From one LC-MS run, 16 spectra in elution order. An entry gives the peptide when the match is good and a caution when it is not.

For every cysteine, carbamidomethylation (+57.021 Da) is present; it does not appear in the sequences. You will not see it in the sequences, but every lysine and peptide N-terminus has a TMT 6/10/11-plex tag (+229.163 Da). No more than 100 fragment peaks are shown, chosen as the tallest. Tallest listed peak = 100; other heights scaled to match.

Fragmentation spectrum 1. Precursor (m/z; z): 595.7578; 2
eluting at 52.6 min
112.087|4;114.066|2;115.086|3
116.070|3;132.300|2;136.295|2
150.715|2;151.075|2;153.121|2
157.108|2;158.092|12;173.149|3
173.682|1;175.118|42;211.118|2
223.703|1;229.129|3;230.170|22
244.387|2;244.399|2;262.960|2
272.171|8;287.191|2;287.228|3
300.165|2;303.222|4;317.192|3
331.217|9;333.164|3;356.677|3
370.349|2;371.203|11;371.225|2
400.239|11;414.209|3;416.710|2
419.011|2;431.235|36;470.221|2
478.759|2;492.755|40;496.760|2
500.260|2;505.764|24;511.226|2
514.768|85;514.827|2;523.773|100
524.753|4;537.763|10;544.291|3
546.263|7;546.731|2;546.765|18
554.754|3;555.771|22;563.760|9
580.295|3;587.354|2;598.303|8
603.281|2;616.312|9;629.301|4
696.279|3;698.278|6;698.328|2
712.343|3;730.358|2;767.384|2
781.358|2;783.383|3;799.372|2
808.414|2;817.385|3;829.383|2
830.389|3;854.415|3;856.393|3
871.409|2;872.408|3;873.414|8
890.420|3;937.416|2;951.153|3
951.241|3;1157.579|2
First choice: TS(+79.97)M(+15.99)DNAAR
ID confidence: 0.95
Also possible: -
Elemental formula: C40[13C]4H77N13[15N]O20PS | Theoretical neutral mass: 1189.5001 Da | Mass error: +0.8 ppm | Explained intensity: 30% | Stretches of unproven order: S2-M3
Ions assigned: 112.09 (immonium R-NH3) | 157.11 (y1-H2O) | 158.09 (y1-NH3) | 175.12 (y1) | 229.13 (y2-NH3) | 230.17 (cleaved tag) | 300.17 (y3-NH3) | 303.22 (a1) | 317.19 (y3) | 331.22 (b1) | 400.24 (b2-H3PO4) | 414.21 (y4-NH3) | 431.24 (y4) | 470.22 (a2) | 546.26 (y5) | 546.77 (prec-H3PO4^2) | 563.76 (prec-CH4SO^2) | 629.30 (y6-CH4SO) | 696.28 (b4-CH4SO)

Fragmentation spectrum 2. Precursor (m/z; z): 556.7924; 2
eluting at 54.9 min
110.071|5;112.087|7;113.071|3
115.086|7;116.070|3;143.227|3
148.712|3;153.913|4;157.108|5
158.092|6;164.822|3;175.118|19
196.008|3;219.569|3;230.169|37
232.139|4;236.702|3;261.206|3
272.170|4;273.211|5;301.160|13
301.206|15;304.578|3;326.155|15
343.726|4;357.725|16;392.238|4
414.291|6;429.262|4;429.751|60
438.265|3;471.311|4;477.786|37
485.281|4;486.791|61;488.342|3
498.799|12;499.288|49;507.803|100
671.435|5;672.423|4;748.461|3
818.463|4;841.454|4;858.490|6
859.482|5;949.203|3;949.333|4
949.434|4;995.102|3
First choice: ALGSRS(+79.97)GR
ID confidence: 0.55
Also possible: ALGS(+79.97)RSGR - 0.05
Ions assigned for the first candidate: 112.09 (immonium R-NH3) | 157.11 (y1-H2O) | 158.09 (y1-NH3) | 175.12 (y1) | 230.17 (cleaved tag) | 232.14 (y2) | 273.21 (a1) | 301.16 (y3-H3PO4) | 301.21 (b1) | 357.73 (b5^2) | 392.24 (b6-H3PO4^2) | 414.29 (b2) | 471.31 (b3) | 507.80 (prec-H3PO4^2)

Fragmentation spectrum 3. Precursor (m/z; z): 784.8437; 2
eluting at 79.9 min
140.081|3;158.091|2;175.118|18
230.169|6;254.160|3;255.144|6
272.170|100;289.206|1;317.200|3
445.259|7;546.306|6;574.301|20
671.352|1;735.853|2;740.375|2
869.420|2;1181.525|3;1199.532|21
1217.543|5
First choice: SQEPS(+79.97)ESGADPR
ID confidence: 0.80
Also possible: SQEPSES(+79.97)GADPR - 0.15
Ions assigned for the first candidate: 158.09 (y1-NH3) | 175.12 (y1) | 230.17 (cleaved tag) | 254.16 (y2-H2O) | 255.14 (y2-NH3) | 272.17 (y2) | 289.21 (a1) | 317.20 (b1) | 445.26 (b2) | 546.31 (a3) | 574.30 (b3) | 671.35 (b4) | 735.85 (prec-H3PO4^2) | 740.38 (b5-H3PO4) | 869.42 (b6-H3PO4) | 1199.53 (b10-H3PO4)

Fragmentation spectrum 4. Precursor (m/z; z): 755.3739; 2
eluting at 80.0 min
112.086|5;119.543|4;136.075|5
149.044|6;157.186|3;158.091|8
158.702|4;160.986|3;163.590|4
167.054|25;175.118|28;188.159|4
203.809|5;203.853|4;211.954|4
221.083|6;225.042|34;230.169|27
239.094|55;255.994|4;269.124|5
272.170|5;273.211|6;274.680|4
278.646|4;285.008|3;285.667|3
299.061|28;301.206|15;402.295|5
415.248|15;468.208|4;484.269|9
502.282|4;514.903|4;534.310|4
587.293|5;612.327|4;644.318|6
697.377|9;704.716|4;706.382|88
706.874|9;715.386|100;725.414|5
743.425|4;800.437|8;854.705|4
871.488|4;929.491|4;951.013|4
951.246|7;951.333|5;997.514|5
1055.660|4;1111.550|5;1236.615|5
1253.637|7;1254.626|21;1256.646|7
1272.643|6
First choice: no peptide assigned

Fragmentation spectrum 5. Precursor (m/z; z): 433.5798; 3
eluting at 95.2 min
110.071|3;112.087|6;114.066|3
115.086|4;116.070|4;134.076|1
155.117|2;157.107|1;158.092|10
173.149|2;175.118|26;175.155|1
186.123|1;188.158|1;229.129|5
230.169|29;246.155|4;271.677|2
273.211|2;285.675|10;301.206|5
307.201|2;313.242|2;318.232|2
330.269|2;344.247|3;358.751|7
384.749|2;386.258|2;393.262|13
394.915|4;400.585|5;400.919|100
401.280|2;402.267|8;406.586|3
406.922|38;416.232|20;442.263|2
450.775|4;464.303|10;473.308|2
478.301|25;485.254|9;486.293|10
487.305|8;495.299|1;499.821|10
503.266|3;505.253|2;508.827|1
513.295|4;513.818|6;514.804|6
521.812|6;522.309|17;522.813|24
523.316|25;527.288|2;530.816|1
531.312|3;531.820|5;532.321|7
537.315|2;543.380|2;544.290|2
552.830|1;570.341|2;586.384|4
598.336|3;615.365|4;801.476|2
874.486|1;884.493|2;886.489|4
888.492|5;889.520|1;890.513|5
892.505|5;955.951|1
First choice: ADS(+79.97)LKAR
ID confidence: 0.95
Also possible: -
Elemental formula: C47[13C]8H98N13[15N]2O18P | Theoretical neutral mass: 1297.7161 Da | Mass error: +1.1 ppm | Explained intensity: 48% | Stretches of unproven order: L4-K5
Ions assigned: 112.09 (immonium R-NH3) | 157.11 (y1-H2O) | 158.09 (y1-NH3) | 175.12 (y1) | 229.13 (y2-NH3) | 230.17 (cleaved tag) | 246.16 (y2) | 273.21 (a1) | 301.21 (b1) | 358.75 (y4^2) | 393.26 (y5-H3PO4^2) | 400.92 (prec-H3PO4^3) | 416.23 (b2) | 450.78 (y6-H3PO4^2) | 478.30 (b5-H3PO4^2) | 485.25 (b3-H3PO4) | 513.82 (b6-H3PO4^2) | 527.29 (b5^2) | 586.38 (y3-NH3) | 598.34 (b4-H3PO4)

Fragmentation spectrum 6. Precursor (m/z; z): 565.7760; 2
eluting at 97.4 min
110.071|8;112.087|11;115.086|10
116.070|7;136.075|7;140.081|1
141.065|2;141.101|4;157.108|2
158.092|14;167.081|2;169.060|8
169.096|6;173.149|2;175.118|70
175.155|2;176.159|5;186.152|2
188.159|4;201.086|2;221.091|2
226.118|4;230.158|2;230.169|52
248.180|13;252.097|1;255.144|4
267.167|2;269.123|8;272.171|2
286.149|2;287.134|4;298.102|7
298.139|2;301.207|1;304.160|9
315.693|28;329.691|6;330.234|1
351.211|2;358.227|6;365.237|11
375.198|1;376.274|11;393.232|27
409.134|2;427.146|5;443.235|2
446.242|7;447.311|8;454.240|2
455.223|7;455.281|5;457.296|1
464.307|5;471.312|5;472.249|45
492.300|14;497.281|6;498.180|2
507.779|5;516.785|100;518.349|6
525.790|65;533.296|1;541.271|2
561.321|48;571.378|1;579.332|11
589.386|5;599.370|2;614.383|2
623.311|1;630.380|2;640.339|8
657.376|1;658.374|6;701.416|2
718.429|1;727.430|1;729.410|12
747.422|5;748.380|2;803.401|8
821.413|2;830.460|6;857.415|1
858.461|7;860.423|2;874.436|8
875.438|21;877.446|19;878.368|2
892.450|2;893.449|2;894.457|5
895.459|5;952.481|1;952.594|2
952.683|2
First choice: YVS(+79.97)PAER
ID confidence: 0.95
Also possible: -
Elemental formula: C44[13C]4H77N11[15N]O17P | Theoretical neutral mass: 1129.5372 Da | Mass error: +0.2 ppm | Explained intensity: 54% | Stretches of unproven order: none
Ions assigned: 112.09 (immonium R-NH3) | 136.08 (immonium Y) | 141.10 (int. PA-CO) | 157.11 (y1-H2O) | 158.09 (y1-NH3) | 169.10 (int. PA) | 175.12 (y1) | 201.09 (int. AE) | 230.17 (cleaved tag) | 286.15 (y2-H2O) | 287.13 (y2-NH3) | 298.14 (int. PAE) | 304.16 (y2) | 365.24 (a1) | 375.20 (y3) | 393.23 (b1) | 454.24 (y4-H2O) | 455.22 (y4-NH3) | 464.31 (a2) | 472.25 (y4) | 492.30 (b2) | 516.79 (prec-H3PO4^2) | 541.27 (y5-H3PO4) | 561.32 (b3-H3PO4) | 640.34 (y6-H3PO4) | 658.37 (b4-H3PO4) | 729.41 (b5-H3PO4)

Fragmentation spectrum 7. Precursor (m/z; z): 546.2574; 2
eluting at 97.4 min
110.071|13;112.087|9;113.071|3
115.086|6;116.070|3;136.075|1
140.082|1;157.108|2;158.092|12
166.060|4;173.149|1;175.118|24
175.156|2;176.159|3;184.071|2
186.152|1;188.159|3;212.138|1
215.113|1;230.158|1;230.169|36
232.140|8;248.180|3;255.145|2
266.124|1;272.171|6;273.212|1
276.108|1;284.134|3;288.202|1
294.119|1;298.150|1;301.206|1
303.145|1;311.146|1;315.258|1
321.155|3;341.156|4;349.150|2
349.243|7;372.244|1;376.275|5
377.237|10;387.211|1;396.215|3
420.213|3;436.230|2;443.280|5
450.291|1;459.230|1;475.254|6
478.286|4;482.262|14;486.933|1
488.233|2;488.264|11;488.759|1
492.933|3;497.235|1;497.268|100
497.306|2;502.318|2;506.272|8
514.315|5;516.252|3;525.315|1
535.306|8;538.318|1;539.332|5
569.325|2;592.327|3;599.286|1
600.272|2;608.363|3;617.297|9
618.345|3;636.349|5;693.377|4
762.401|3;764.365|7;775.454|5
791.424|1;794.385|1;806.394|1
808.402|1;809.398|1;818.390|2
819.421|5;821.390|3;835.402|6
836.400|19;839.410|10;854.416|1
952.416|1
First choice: FTGTGS(+79.97)GR
ID confidence: 0.90
Also possible: -
Elemental formula: C40[13C]4H72N12[15N]O17P | Theoretical neutral mass: 1090.5011 Da | Mass error: -0.8 ppm | Explained intensity: 53% | Stretches of unproven order: none
Ions assigned: 112.09 (immonium R-NH3) | 157.11 (y1-H2O) | 158.09 (y1-NH3) | 175.12 (y1) | 215.11 (y2-NH3) | 230.17 (cleaved tag) | 232.14 (y2) | 349.24 (a1) | 377.24 (b1) | 450.29 (a2) | 459.23 (y5-H3PO4) | 478.29 (b2) | 497.27 (prec-H3PO4^2) | 516.25 (y6-H3PO4) | 535.31 (b3) | 608.36 (a4) | 617.30 (y7-H3PO4) | 618.35 (b4-H2O) | 636.35 (b4) | 693.38 (b5) | 762.40 (b6-H3PO4) | 819.42 (b7-H3PO4)

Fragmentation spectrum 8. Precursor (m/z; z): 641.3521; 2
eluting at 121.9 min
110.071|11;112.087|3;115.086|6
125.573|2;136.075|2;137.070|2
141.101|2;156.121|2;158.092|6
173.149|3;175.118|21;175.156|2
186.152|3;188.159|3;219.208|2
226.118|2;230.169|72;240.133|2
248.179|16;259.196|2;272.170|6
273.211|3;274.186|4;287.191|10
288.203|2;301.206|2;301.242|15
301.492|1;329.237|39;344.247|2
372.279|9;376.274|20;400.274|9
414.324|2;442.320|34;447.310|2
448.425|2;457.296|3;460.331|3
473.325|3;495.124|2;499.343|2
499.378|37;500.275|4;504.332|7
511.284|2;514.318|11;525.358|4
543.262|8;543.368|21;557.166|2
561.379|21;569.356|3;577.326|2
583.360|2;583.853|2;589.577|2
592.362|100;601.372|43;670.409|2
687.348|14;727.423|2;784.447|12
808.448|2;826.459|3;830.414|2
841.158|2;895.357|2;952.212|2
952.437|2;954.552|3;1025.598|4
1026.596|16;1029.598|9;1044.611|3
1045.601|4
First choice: GLGGPS(+79.97)QK
ID confidence: 0.80
Also possible: -
Ions assigned: 230.17 (cleaved tag) | 259.20 (a1) | 287.19 (b1) | 372.28 (a2) | 376.27 (y1) | 400.27 (b2) | 457.30 (b3) | 504.33 (y2) | 514.32 (b4) | 592.36 (prec-H3PO4^2) | 670.41 (y4-H3PO4) | 727.42 (y5-H3PO4) | 784.45 (y6-H3PO4) | 808.45 (b7-H3PO4)

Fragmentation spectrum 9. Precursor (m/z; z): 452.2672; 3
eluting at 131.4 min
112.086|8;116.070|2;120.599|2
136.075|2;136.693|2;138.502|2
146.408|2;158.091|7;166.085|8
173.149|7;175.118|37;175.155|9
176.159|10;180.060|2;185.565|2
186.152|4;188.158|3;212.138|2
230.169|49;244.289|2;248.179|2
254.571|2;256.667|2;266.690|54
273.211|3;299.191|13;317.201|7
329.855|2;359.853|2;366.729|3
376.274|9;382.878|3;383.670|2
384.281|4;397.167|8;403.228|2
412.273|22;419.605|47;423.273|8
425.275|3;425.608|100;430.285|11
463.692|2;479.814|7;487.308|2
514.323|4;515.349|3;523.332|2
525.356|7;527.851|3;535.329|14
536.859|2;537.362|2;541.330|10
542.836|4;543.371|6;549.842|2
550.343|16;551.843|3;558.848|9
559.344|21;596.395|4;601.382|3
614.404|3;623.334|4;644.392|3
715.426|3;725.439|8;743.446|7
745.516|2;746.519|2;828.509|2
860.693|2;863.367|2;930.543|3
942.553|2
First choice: S(+79.97)ILAEKR
ID confidence: 0.95
Also possible: -
Elemental formula: C51[13C]8H106N13[15N]2O18P | Theoretical neutral mass: 1353.7787 Da | Mass error: +0.8 ppm | Explained intensity: 45% | Stretches of unproven order: A4-E5
Ions assigned: 112.09 (immonium R-NH3) | 158.09 (y1-NH3) | 175.12 (y1) | 230.17 (cleaved tag) | 266.69 (y2^2) | 366.73 (y4^2) | 397.17 (b1) | 412.27 (b2-H3PO4) | 419.61 (prec-H3PO4^3) | 423.27 (y5^2) | 479.81 (y6^2) | 515.35 (y2-NH3) | 525.36 (b3-H3PO4) | 596.40 (b4-H3PO4) | 623.33 (b3) | 644.39 (y3-NH3) | 715.43 (y4-NH3) | 725.44 (b5-H3PO4) | 828.51 (y5-NH3)

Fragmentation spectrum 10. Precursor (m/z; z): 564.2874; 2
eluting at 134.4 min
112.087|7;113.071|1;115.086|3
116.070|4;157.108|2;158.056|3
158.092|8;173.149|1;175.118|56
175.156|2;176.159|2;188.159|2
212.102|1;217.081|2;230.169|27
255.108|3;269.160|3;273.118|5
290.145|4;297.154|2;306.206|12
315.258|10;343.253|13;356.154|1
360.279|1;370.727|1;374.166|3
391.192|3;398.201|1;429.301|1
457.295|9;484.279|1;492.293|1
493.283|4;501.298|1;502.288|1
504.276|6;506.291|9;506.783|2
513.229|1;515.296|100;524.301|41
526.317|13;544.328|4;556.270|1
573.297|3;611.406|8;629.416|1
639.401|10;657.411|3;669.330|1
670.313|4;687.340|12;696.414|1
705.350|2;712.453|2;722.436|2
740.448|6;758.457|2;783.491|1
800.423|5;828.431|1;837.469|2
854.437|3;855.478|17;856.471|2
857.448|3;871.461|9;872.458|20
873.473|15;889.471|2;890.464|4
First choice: INS(+79.97)LTDR
ID confidence: 0.90
Also possible: -
Elemental formula: C41[13C]4H80N12[15N]O18P | Theoretical neutral mass: 1126.5586 Da | Mass error: +1.4 ppm | Explained intensity: 61% | Stretches of unproven order: none
Ions assigned: 112.09 (immonium R-NH3) | 157.11 (y1-H2O) | 158.09 (y1-NH3) | 175.12 (y1) | 217.08 (int. TD) | 230.17 (cleaved tag) | 273.12 (y2-NH3) | 290.15 (y2) | 315.26 (a1) | 343.25 (b1) | 374.17 (y3-NH3) | 391.19 (y3) | 429.30 (a2) | 457.30 (b2) | 504.28 (y4) | 515.30 (prec-H3PO4^2) | 526.32 (b3-H3PO4) | 573.30 (y5-H3PO4) | 639.40 (b4-H3PO4) | 687.34 (y6-H3PO4) | 740.45 (b5-H3PO4) | 855.48 (b6-H3PO4)

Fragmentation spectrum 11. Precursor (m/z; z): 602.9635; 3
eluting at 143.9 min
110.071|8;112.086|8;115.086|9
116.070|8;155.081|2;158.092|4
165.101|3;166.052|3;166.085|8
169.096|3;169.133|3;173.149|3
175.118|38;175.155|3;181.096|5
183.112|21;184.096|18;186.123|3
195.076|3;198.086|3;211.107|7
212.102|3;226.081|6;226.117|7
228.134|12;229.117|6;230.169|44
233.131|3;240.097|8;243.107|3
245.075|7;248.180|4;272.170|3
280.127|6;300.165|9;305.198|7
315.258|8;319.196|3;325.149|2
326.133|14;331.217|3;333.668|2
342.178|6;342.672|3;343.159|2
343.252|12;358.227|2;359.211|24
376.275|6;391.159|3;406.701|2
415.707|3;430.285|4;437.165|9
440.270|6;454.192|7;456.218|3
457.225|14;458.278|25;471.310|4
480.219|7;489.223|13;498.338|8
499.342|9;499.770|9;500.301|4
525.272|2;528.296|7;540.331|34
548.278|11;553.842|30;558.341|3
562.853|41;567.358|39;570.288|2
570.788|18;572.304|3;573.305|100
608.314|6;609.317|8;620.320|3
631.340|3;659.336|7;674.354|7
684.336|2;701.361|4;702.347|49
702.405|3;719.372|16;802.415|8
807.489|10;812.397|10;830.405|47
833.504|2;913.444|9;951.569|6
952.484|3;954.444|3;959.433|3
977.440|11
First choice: unidentified

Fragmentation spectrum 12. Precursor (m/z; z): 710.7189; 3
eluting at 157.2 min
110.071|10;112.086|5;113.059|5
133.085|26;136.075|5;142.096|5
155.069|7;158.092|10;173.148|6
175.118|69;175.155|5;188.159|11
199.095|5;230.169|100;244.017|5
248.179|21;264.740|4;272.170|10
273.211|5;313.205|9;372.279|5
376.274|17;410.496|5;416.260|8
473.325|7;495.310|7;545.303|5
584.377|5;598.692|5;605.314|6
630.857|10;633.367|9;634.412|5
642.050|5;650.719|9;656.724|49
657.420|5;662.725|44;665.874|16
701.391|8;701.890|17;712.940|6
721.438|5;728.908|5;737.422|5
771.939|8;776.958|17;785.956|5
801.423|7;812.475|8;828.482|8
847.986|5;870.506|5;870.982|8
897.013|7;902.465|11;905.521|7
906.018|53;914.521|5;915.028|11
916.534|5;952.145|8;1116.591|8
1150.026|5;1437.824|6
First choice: M(+15.99)LS(+79.97)KTLTQQEAAVR
ID confidence: 0.90
Also possible: -
Elemental formula: C82[13C]8H159N22[15N]2O30PS | Theoretical neutral mass: 2129.1321 Da | Mass error: +1.3 ppm | Explained intensity: 32% | Stretches of unproven order: M1-S3, T5-L6, A11-V13
Ions assigned: 112.09 (immonium R-NH3) | 158.09 (y1-NH3) | 175.12 (y1) | 230.17 (cleaved tag) | 416.26 (y4) | 545.30 (y5) | 728.91 (y11-NH3^2) | 737.42 (y11^2) | 771.94 (y12-H3PO4^2) | 801.42 (y7) | 828.48 (y13-H3PO4^2) | 902.47 (y8) | 1116.59 (y10)

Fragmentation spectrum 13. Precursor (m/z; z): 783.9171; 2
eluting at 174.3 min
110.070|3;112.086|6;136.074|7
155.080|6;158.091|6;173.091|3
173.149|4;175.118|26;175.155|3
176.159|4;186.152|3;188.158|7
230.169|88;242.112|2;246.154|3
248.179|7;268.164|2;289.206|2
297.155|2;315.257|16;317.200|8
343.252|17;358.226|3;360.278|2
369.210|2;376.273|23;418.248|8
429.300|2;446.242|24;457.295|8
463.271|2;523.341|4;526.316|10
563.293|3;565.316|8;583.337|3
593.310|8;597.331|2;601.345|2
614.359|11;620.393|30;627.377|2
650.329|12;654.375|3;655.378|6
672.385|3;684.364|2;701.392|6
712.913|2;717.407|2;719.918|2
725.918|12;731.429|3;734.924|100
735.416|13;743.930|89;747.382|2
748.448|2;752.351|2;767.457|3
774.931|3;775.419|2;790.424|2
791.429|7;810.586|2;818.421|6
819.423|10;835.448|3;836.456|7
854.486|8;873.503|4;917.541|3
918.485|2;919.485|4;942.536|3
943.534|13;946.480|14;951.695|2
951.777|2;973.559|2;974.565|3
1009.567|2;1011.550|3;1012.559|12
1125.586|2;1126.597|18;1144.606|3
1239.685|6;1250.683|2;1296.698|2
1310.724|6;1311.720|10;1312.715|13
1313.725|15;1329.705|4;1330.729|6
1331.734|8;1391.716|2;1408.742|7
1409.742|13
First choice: no reliable match

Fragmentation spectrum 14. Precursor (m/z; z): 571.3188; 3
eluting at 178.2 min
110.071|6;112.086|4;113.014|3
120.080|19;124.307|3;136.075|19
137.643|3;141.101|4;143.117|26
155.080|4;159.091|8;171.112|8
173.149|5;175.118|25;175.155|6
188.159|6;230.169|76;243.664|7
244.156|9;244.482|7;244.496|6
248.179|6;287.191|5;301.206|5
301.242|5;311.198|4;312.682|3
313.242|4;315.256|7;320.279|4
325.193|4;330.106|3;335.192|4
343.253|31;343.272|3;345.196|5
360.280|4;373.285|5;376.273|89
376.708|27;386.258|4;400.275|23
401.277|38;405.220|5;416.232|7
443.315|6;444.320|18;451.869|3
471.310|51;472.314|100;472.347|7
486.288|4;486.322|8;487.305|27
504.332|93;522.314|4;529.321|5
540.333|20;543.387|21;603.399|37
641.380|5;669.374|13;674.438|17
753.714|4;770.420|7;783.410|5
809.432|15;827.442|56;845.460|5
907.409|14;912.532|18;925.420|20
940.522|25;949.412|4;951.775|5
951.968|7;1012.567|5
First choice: LQS(+79.97)ETGLAVQK
ID confidence: 0.98
Also possible: -
Elemental formula: C66[13C]8H129N16[15N]2O25P | Theoretical neutral mass: 1710.9323 Da | Mass error: +1.3 ppm | Explained intensity: 54% | Stretches of unproven order: S3-G6
Ions assigned: 143.12 (int. GL-CO) | 171.11 (int. GL) | 230.17 (cleaved tag) | 244.16 (y2-NH3^2) | 315.26 (a1) | 343.25 (b1) | 376.27 (y1) | 443.32 (a2) | 471.31 (b2) | 486.32 (y2-H2O) | 487.31 (y2-NH3) | 504.33 (y2) | 540.33 (b3-H3PO4) | 603.40 (y3) | 669.37 (b4-H3PO4) | 674.44 (y4) | 770.42 (b5-H3PO4) | 827.44 (b6-H3PO4) | 907.41 (b6-H2O) | 925.42 (b6) | 940.52 (b7-H3PO4)

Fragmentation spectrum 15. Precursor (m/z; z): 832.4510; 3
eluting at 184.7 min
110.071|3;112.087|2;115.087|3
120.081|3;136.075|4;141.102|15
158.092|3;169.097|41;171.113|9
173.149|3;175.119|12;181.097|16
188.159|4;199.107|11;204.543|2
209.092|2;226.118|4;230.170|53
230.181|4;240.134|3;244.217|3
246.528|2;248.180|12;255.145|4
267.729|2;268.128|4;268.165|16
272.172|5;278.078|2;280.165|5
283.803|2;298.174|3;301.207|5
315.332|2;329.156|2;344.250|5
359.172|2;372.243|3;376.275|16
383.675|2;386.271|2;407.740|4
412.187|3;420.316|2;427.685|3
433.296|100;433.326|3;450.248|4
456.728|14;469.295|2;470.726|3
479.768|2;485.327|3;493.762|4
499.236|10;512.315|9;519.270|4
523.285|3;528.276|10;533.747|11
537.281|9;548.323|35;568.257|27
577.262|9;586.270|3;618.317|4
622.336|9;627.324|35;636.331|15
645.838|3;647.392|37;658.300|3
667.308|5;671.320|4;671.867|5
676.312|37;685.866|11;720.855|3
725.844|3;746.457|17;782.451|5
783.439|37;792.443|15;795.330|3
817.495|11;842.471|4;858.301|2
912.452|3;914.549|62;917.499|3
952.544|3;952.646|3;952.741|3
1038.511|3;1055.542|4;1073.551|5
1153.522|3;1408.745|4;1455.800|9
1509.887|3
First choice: RGSSS(+79.97)GVGSSPTVLPAVVDGK
ID confidence: 0.50
Also possible: RGS(+79.97)SSGVGSSPTVLPAVVDGK - 0.25; RGSS(+79.97)SGVGSSPTVLPAVVDGK - 0.20
Ions assigned for the first candidate: 112.09 (immonium R-NH3) | 141.10 (int. PA-CO) | 169.10 (int. PA) | 171.11 (int. AV) | 181.10 (int. PT-H2O) | 199.11 (int. PT) | 230.17 (cleaved tag) | 268.17 (int. PAV) | 280.17 (int. PTV-H2O) | 298.17 (int. PTV) | 376.28 (y1) | 383.68 (b5-H2O^2) | 386.27 (b1) | 412.19 (b6-H2O^2) | 433.30 (y2) | 450.25 (b8-H3PO4^2) | 470.73 (b7^2) | 493.76 (b9-H3PO4^2) | 499.24 (b8^2) | 512.32 (b3-H2O) | 533.75 (b9-H2O^2) | 537.28 (b10-H3PO4^2) | 548.32 (y3) | 577.26 (b10-H2O^2) | 586.27 (b10^2) | 636.33 (b12-H3PO4^2) | 647.39 (y4) | 676.31 (b12-H2O^2) | 685.87 (b13-H3PO4^2) | 725.84 (b13-H2O^2) | 746.46 (y5) | 817.50 (y6) | 842.47 (b7-H3PO4) | 914.55 (y7) | 1055.54 (y20^2) | 1073.55 (b10-H3PO4) | 1153.52 (b10-H2O)

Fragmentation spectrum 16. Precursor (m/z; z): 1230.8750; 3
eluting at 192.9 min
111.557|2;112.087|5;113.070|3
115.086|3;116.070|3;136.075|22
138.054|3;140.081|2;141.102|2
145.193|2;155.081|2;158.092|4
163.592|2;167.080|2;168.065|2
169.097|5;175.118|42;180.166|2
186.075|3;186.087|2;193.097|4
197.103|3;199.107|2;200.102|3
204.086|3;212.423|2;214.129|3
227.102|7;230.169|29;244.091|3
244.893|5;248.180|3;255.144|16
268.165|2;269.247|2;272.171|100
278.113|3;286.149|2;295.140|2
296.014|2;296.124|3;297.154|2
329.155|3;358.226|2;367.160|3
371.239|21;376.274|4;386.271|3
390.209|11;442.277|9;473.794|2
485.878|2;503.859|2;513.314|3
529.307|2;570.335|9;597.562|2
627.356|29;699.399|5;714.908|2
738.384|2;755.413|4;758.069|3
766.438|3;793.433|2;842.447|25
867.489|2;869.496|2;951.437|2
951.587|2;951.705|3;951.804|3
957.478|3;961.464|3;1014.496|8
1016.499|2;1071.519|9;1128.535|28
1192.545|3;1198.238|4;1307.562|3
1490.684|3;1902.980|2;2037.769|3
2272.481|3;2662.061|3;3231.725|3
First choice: unidentified

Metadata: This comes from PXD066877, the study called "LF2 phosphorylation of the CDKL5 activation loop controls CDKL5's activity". This one is from Chlamydomonas reinhardtii. The study asks how the kinase CDKL5 (LF5) is activated by LF2 and how its loss changes cilia in Chlamydomonas. Purified flagella from wild type and lf5 mutant cells, along with CDKL5 mutant and rescued strains, were compared by TMT-labelled proteomics and phosphoproteomics. Each run holds a TMT mix of several strains. Experimental condition: method: TMT 6-plex, Q Exactive Plus. Digested with trypsin. Spectra were acquired by HCD fragmentation.